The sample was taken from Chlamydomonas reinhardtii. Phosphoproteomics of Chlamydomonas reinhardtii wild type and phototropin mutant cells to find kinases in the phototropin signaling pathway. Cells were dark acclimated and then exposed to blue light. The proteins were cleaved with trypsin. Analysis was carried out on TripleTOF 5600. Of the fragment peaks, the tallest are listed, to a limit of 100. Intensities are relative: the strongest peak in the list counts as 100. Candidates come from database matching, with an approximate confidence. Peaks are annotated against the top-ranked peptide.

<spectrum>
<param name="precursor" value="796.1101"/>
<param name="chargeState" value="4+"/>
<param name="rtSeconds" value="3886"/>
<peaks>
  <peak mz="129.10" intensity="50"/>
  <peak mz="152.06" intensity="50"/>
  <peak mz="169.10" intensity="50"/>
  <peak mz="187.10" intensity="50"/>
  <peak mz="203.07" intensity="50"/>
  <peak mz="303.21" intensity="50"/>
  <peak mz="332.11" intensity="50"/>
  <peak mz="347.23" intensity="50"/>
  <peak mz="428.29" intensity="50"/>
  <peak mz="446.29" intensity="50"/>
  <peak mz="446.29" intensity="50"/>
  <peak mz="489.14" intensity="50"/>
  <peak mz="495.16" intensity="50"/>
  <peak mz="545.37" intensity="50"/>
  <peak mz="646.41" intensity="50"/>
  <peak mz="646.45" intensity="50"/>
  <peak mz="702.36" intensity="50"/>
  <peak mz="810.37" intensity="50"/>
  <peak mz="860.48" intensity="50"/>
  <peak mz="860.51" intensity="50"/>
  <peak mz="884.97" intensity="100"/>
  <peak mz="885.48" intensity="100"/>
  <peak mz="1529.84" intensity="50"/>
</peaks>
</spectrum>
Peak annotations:
884.97	y17^2
169.10	int AP
203.07	b2
332.11	b3
347.23	y3
428.29	y4-H2O
446.29	y4
495.16	b4
545.37	y5
646.41	y6
860.51	y8
Leading candidate: SDEYEDDEEDDAPAAPKDDDVDVTVVTVK
Conf.: 90%
Modifications: none; Matched intensity: 48%; Measured neutral mass: 3180.411 Da; Cleavage: one end was not made by the enzyme